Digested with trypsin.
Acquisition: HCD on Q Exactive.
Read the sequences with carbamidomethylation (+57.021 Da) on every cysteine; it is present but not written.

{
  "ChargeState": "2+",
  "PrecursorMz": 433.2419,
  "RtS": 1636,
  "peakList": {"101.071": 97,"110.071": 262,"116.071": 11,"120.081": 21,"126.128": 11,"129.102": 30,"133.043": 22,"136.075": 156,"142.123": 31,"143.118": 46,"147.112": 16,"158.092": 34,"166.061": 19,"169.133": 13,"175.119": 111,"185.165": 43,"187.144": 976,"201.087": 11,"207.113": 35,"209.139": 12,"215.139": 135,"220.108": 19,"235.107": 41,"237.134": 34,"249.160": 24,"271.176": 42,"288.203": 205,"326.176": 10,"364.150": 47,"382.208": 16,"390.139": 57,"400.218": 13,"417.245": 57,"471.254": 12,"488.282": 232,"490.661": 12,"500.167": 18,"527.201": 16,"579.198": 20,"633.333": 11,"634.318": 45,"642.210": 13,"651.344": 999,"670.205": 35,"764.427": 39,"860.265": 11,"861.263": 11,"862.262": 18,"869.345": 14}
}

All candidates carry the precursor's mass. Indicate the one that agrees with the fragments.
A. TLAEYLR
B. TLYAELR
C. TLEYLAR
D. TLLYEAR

Answer: B

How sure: 0.99
Identified fragments: imm(Y) 136.075; y1-17 158.092; y1 175.119; a2 187.144; int AE 201.087; int YA-28 207.113; b2 215.139; int YA 235.107; y2-17 271.176; y2 288.203; y5(2+) 326.176; int YAE 364.150; y3-17 400.218; y3 417.245; y4-17 471.254; y4 488.282; y5-18 633.333; y5-17 634.318; y5 651.344; y6 764.427